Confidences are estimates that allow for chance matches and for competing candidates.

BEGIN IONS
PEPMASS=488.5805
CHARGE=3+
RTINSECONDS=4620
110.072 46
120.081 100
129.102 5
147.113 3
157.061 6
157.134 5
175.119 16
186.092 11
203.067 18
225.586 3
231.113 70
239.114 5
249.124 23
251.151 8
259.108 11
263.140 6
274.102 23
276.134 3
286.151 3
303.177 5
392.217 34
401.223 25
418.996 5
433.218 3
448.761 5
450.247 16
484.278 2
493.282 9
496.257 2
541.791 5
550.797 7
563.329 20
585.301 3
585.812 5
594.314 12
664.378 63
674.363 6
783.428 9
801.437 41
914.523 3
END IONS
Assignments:
110.072	imm H
120.081	imm F
175.119	y_1
203.067	internal-SD
239.114	internal-HT
249.124	a_2
251.151	internal-LH
259.108	b_2-H2O
274.102	internal-SDA
276.134	internal-FQ
286.151	y_2-NH3
303.177	y_2
392.217	y_6-H2O²⁺
401.223	y_6²⁺
433.218	y_3-NH3
448.761	y_7-H2O²⁺
450.247	y_3
484.278	y_8-H2O²⁺
493.282	y_8²⁺
541.791	y_9-H2O²⁺
550.797	y_9²⁺
563.329	y_4
585.301	y_10-H2O²⁺
594.314	y_10²⁺
664.378	y_5
783.428	y_6-H2O
801.437	y_6
914.523	y_7
Potential peptides:
  EFSDALHTIFQR | 99%
Chemical formula: C66H98N18O20; Monoisotopic mass: 1462.7205 Da; Error: -0.6 ppm; Protein's organism: Solanum lycopersicum; Neutral mass: 1462.720 Da; Residues whose order the peaks leave open: E1-F2

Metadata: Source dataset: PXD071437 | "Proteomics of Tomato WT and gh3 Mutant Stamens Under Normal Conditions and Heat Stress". Biological source: Solanum lycopersicum. Digestion enzyme: trypsin. MS/MS acquired on Q Exactive.